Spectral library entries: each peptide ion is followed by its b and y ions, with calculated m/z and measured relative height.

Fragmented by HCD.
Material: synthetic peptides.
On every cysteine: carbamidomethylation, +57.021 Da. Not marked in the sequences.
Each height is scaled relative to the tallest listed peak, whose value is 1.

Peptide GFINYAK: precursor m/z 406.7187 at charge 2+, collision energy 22
(147.1128 0.030) (y1),
(205.0972 0.199) (b2),
(218.1499 0.046) (y2),
(304.6738 0.076) (y5²⁺),
(318.1812 0.022) (b3),
(378.2080 0.064) (y6²⁺),
(381.2133 0.066) (y3),
(432.2242 0.002) (b4),
(495.2562 0.380) (y4),
(595.2875 0.004) (b5),
(608.3402 1.000) (y5),
(666.3246 0.002) (b6),
(755.4086 0.002) (y6)

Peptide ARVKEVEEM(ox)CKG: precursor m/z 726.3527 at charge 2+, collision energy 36
(204.1343 0.488) (y2),
(228.1455 0.133) (b2),
(364.1649 0.388) (y3),
(455.3089 0.244) (b4),
(584.3515 0.387) (b5),
(683.4199 0.313) (b6),
(812.4625 0.559) (b7),
(941.5051 1.000) (b8)

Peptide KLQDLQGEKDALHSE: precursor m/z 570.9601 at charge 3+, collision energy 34
(148.0604 0.616) (y1),
(235.0925 1.000) (y2),
(242.1863 0.214) (b2),
(299.6816 0.014) (b5²⁺),
(363.7109 0.030) (b6²⁺),
(370.2449 0.176) (b3),
(372.1514 0.810) (y3),
(400.2009 0.111) (y7²⁺),
(464.7222 0.016) (y8²⁺),
(485.2718 0.267) (b4),
(556.2725 0.167) (y5),
(557.2622 0.095) (y10²⁺),
(578.3038 0.182) (b10²⁺),
(598.3559 0.230) (b5),
(613.8224 0.345) (b11²⁺),
(670.3644 0.233) (b12²⁺),
(671.2995 0.370) (y6),
(671.3177 0.370) (y12²⁺),
(735.3470 0.193) (y13²⁺),
(738.8939 0.119) (b13²⁺),
(791.8890 0.203) (y14²⁺),
(799.3945 0.140) (y7),
(912.4785 0.128) (b8),
(928.4371 0.037) (y8),
(985.4585 0.209) (y9),
(1040.5735 0.014) (b9),
(1113.5171 0.028) (y10),
(1155.6005 0.008) (b10),
(1226.6012 0.013) (y11)

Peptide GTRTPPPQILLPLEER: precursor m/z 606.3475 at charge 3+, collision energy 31
(158.0924 0.010) (b3²⁺),
(175.1190 0.075) (y1),
(257.1426 0.075) (b5²⁺),
(304.1616 0.064) (y2),
(305.6690 0.210) (b6²⁺),
(315.1775 0.009) (b3),
(322.1741 0.188) (y5²⁺),
(354.1954 0.110) (b7²⁺),
(378.7162 0.011) (y6²⁺),
(416.2252 0.031) (b4),
(418.2247 0.390) (b8²⁺),
(433.2041 0.031) (y3),
(474.7667 0.315) (b9²⁺),
(513.2780 0.015) (b5),
(531.3087 0.109) (b10²⁺),
(546.2882 0.059) (y4),
(587.8508 0.017) (b11²⁺),
(610.3307 0.024) (b6),
(643.3409 1.000) (y5),
(756.4250 0.308) (y6),
(757.4405 0.076) (b14²⁺),
(835.4421 0.379) (b8),
(869.5091 0.245) (y7),
(948.5261 0.161) (b9),
(982.5931 0.118) (y8),
(1061.6102 0.050) (b10),
(1110.6517 0.018) (y9),
(1174.6942 0.035) (b11),
(1207.7045 0.019) (y10)

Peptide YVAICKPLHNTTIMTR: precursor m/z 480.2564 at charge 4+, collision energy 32
(175.1190 0.233) (y1),
(204.1072 0.026) (y3²⁺),
(260.6492 0.030) (y4²⁺),
(263.1390 0.580) (b2),
(276.1666 0.242) (y2),
(325.1676 0.006) (y8³⁺),
(334.1761 0.243) (b3),
(361.5320 0.005) (b9³⁺),
(361.6969 0.009) (y6²⁺),
(399.5464 0.017) (b10³⁺),
(407.2071 1.000) (y3),
(418.7184 0.007) (y7²⁺),
(433.2289 0.011) (b11³⁺),
(447.2602 0.040) (b4),
(473.2650 0.022) (b8²⁺),
(487.2478 0.459) (y8²⁺),
(491.2551 0.220) (y12³⁺),
(520.2912 0.670) (y4),
(528.9498 0.204) (y13³⁺),
(541.7944 0.019) (b9²⁺),
(543.7899 0.074) (y9²⁺),
(552.6288 0.529) (y14³⁺),
(585.6517 0.135) (y15³⁺),
(592.3162 0.772) (y10²⁺),
(598.8159 0.032) (b10²⁺),
(621.3389 0.552) (y5),
(649.3397 0.018) (b11²⁺),
(656.3637 0.346) (y11²⁺),
(699.8635 0.016) (b12²⁺),
(722.3865 0.310) (y6),
(736.3790 0.809) (y12²⁺),
(792.9211 0.198) (y13²⁺),
(828.4396 0.098) (y14²⁺),
(836.4294 0.409) (y7),
(945.5226 0.006) (b8),
(973.4884 0.121) (y8),
(1086.5724 0.032) (y9),
(1183.6252 0.277) (y10)

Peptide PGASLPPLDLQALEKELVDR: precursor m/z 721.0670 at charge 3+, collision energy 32
(155.0815 0.071) (b2),
(175.1190 0.062) (y1),
(195.1108 0.002) (y3²⁺),
(226.1186 0.108) (b3),
(290.1459 0.009) (y2),
(313.1506 0.104) (b4),
(380.2216 0.052) (y6²⁺),
(389.2143 0.010) (y3),
(426.2347 0.099) (b5),
(444.7429 0.002) (y7²⁺),
(501.2849 0.007) (y8²⁺),
(502.2984 0.022) (y4),
(523.2875 0.012) (b6),
(536.8035 0.007) (y9²⁺),
(600.8328 0.002) (y10²⁺),
(631.3409 0.024) (y5),
(657.3748 0.018) (y11²⁺),
(714.8883 0.010) (y12²⁺),
(733.4243 0.002) (b8),
(759.4359 0.029) (y6),
(771.4303 0.011) (y13²⁺),
(819.9567 0.102) (y14²⁺),
(830.4512 0.005) (b16²⁺),
(848.4512 0.020) (b9),
(868.4831 1.000) (y15²⁺),
(888.4785 0.039) (y7),
(925.0251 0.032) (y16²⁺),
(961.5353 0.005) (b10),
(968.5411 0.021) (y17²⁺),
(1001.5626 0.022) (y8),
(1004.0597 0.012) (y18²⁺),
(1032.5704 0.023) (y19²⁺),
(1072.5997 0.031) (y9),
(1160.6310 0.004) (b12),
(1200.6583 0.016) (y10),
(1313.7423 0.016) (y11),
(1428.7693 0.008) (y12),
(1638.9061 0.006) (y14),
(1735.9589 0.002) (y15)

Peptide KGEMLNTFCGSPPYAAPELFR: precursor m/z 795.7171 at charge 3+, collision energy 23
(175.1190 0.008) (y1),
(322.1874 0.006) (y2),
(331.1870 0.017) (y5²⁺),
(387.6944 0.006) (b7²⁺),
(435.2714 0.006) (y3),
(461.2286 0.007) (b8²⁺),
(532.2822 0.031) (y9²⁺),
(541.2439 0.015) (b9²⁺),
(559.2908 0.016) (b5),
(569.7546 0.010) (b10²⁺),
(580.8086 1.000) (y10²⁺),
(613.2706 0.025) (b11²⁺),
(624.3246 0.012) (y11²⁺),
(661.3668 0.086) (y5),
(661.7970 0.022) (b12²⁺),
(673.3338 0.016) (b6),
(710.3234 0.008) (b13²⁺),
(732.4039 0.063) (y6),
(774.3815 0.034) (b7),
(791.8550 0.008) (b14²⁺),
(803.4410 0.060) (y7),
(827.3736 0.009) (b15²⁺),
(862.8922 0.011) (b16²⁺),
(921.4499 0.048) (b8),
(966.5043 0.031) (y8),
(1063.5571 0.168) (y9),
(1081.4805 0.014) (b9),
(1138.5020 0.025) (b10),
(1160.6099 0.109) (y10),
(1225.5341 0.313) (b11),
(1304.6633 0.014) (y12)

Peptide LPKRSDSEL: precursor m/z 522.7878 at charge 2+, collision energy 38
(132.1019 0.314) (y1),
(211.1441 0.058) (b2),
(261.1445 0.020) (y2),
(348.1765 0.037) (y3),
(349.2032 0.047) (b6²⁺),
(417.7194 0.020) (y7²⁺),
(457.2405 0.351) (b8²⁺),
(466.2458 0.708) (y8²⁺),
(495.3402 0.031) (b4),
(697.3992 0.167) (b6),
(706.3366 0.111) (y6),
(784.4312 0.064) (b7),
(834.4316 0.509) (y7),
(913.4738 0.319) (b8),
(931.4843 1.000) (y8)

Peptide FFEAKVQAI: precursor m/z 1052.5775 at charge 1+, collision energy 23
(295.1441 0.047) (b2),
(424.1867 0.109) (b3),
(495.2238 0.219) (b4),
(558.3610 0.130) (y5),
(623.3188 0.321) (b5),
(629.3981 0.172) (y6),
(722.3872 0.995) (b6),
(850.4457 0.685) (b7),
(921.4828 1.000) (b8)

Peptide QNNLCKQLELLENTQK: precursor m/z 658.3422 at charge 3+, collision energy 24
(147.1128 0.333) (y1),
(243.1088 0.115) (b2),
(275.1714 0.074) (y2),
(357.1517 0.048) (b3),
(366.6980 0.045) (y6²⁺),
(376.2191 0.055) (y3),
(379.6843 0.046) (b6²⁺),
(423.2400 0.175) (y7²⁺),
(443.7136 0.111) (b7²⁺),
(470.2358 0.118) (b4),
(490.2620 0.230) (y4),
(500.2556 0.107) (b8²⁺),
(544.3033 0.042) (y9²⁺),
(564.7770 0.320) (b9²⁺),
(608.3326 0.131) (y10²⁺),
(619.3046 0.931) (y5),
(621.3190 0.286) (b10²⁺),
(672.3801 0.163) (y11²⁺),
(677.8610 0.083) (b11²⁺),
(732.3887 1.000) (y6),
(742.3823 0.077) (b12²⁺),
(752.3954 0.320) (y12²⁺),
(758.3614 0.128) (b6),
(808.9374 0.122) (y13²⁺),
(845.4727 0.745) (y7),
(865.9589 0.233) (y14²⁺),
(886.4200 0.116) (b7),
(922.9803 0.122) (y15²⁺),
(974.5153 0.703) (y8),
(999.5040 0.065) (b8),
(1087.5994 0.171) (y9),
(1128.5466 0.056) (b9)